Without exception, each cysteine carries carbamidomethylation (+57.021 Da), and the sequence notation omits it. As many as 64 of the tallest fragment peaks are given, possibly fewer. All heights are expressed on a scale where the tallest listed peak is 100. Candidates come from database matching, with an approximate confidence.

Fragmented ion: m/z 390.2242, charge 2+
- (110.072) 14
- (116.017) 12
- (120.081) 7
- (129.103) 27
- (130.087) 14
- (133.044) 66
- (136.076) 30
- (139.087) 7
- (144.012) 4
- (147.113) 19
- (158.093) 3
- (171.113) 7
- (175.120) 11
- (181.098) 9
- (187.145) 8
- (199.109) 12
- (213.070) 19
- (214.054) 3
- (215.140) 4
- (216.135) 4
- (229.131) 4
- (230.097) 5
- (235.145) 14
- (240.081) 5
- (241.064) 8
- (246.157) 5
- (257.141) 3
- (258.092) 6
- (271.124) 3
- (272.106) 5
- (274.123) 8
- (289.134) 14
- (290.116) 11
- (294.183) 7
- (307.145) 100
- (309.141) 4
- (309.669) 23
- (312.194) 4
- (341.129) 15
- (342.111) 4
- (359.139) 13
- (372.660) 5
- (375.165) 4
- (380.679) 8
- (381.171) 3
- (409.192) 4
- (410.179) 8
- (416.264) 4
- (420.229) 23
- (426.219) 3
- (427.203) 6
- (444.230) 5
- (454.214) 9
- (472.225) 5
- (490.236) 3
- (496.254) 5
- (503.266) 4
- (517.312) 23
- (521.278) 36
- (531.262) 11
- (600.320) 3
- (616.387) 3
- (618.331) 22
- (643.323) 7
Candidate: YVTAVAR
Posterior probability: 0.90
Runners-up: none close
Modifications: none | Formula: C35H58N10O10 | Error: +0.1 ppm | Matched intensity: 12% | Order not fixed by the main ion series: Y1-V2, A4-V5
Annotation: 136.076 [Imm-Y], 158.093 [y1-NH3], 175.120 [y1], 229.131 [y2-NH3], 235.145 [a2], 246.157 [y2], 416.264 [y4], 517.312 [y5]

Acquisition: Digest: trypsin. Instrument and fragmentation method: Orbitrap Fusion Lumos, HCD.